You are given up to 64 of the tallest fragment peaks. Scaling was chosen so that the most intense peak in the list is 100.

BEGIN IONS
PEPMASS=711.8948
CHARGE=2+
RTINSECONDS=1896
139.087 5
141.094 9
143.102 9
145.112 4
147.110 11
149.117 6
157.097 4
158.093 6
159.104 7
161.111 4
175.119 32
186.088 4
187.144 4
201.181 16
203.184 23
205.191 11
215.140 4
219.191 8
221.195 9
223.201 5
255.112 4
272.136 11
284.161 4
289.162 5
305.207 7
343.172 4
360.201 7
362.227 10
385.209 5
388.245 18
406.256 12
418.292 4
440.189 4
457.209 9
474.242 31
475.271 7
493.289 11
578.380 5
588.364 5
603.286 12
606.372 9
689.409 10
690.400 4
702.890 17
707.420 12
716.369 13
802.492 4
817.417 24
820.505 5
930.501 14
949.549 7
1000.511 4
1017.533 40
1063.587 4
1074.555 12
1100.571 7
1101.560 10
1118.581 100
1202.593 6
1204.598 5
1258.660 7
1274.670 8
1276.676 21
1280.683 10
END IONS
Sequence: [+304.2054]-TSLTIENANR
Assignment confidence: 99%
Elemental formula: C52[13C]7H103N18[15N]O21
Explained intensity: 45%
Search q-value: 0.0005
Labelled peaks: 158.093 -> y1-NH3; 175.119 -> y1; 186.088 -> int NA; 187.144 -> int LT-CO; 215.140 -> int LT; 272.136 -> y2-NH3; 289.162 -> y2; 343.172 -> y3-NH3; 360.201 -> y3; 406.256 -> b1; 474.242 -> y4; 493.289 -> b2; 578.380 -> a3; 588.364 -> b3-H2O; 603.286 -> y5; 606.372 -> b3; 689.409 -> b4-H2O; 702.890 -> precursor-H2O 2+; 707.420 -> b4; 716.369 -> y6; 802.492 -> b5-H2O; 817.417 -> y7; 820.505 -> b5; 930.501 -> y8; 949.549 -> b6; 1000.511 -> y9-NH3; 1017.533 -> y9; 1063.587 -> b7

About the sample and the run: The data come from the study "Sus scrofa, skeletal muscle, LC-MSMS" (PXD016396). The sample originates from Sus scrofa domesticus. Experimental condition: run type: fraction series; strain: Duroc x Landrace x Large White crossbred; material: longissimus dorsi skeletal muscle; multiplexed diets: control (1.31% lysine), lysine deficiency (0.83% lysine), lysine rescue, pooled reference; fraction: 14. The peptides result from digestion with trypsin. The peptide ions were fragmented by HCD; the mass spectrometer was Orbitrap Fusion.